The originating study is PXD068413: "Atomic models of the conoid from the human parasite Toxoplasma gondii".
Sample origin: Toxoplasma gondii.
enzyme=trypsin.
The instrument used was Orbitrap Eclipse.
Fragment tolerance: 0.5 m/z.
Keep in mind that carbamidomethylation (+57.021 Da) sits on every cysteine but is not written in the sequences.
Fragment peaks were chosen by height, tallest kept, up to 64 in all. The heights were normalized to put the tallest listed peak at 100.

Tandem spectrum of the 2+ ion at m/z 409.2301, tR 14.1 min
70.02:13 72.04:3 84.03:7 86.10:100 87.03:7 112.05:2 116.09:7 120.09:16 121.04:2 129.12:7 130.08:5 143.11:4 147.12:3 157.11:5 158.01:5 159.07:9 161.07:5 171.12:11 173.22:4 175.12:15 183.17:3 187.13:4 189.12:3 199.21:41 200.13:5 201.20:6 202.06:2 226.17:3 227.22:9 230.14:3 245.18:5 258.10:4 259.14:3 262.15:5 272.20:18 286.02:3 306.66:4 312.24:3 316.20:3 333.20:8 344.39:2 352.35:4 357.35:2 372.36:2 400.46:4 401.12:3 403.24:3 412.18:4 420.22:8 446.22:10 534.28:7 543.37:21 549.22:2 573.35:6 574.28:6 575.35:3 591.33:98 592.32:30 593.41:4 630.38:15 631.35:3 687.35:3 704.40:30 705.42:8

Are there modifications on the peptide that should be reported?
Modifications to report: none.

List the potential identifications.
LLGNSASR (99%)

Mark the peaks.
y(1) +R (175.12), y(2) +S (262.15), y(3) +A (333.20), y(4) +S (420.22), y(5) +N (534.28), y(6) +G (591.33), y(7) +L (704.40), b(2) +LL (227.22), y(1)-H2O (157.11), y(2)-NH3 (245.18), y(3)-NH3 (316.20), y(4)-NH3 (403.24), y(6)-H2O (573.35), y(6)-NH3 (574.28), y(7)-NH3 (687.35), a(2) (199.21), y(6) 13C (592.32), y(7) 13C (705.42)

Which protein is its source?
ATP-dependent metallopeptidase HflB subfamily protein (TGME49_202630, S8F993), residues 621 to 628.